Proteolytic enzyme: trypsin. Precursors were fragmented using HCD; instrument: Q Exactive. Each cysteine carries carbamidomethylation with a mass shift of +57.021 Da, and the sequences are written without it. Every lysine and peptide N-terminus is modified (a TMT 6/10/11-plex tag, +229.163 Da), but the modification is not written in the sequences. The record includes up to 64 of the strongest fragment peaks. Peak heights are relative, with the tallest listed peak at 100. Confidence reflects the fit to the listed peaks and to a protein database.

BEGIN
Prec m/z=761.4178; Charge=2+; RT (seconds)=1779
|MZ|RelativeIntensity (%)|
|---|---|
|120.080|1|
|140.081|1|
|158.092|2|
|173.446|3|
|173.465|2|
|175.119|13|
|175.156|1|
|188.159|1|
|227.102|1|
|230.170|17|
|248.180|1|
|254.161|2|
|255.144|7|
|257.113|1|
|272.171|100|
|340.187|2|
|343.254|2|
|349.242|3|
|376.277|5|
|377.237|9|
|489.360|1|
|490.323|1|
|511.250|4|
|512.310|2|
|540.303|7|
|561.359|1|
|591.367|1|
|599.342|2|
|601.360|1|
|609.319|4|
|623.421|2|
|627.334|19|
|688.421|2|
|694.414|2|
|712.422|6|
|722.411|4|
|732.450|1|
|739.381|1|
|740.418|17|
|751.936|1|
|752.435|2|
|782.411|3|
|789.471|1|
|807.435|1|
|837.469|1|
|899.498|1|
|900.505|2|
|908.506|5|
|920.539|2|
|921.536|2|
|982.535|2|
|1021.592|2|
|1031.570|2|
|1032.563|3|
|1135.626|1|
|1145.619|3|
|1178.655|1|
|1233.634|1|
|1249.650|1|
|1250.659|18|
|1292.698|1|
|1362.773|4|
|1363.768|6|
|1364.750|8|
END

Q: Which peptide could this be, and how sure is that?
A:
  FYSLPALNDPR, 0.99

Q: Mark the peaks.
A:
* 175.119 = y1
* 272.171 = y2
* 782.411 = y7
* 982.535 = y9
* 377.237 = b1
* 540.303 = b2
* 627.334 = b3
* 740.418 = b4
* 837.469 = b5
* 908.506 = b6
* 1021.592 = b7
* 1135.626 = b8
* 1250.659 = b9
* 158.092 = y1-17
* 254.161 = y2-18
* 255.144 = y2-17
* 609.319 = b3-18
* 722.411 = b4-18
* 1233.634 = b9-17
* 349.242 = a1
* 512.310 = a2
* 599.342 = a3
* 712.422 = a4
* 511.250 = int. PALND
* 120.080 = imm F
* 230.170 = intact tag

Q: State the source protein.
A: Aconitate hydratase 3, mitochondrial (ACO3, Q9SIB9), residues 117 to 127; number of other genes with the same peptide: 2.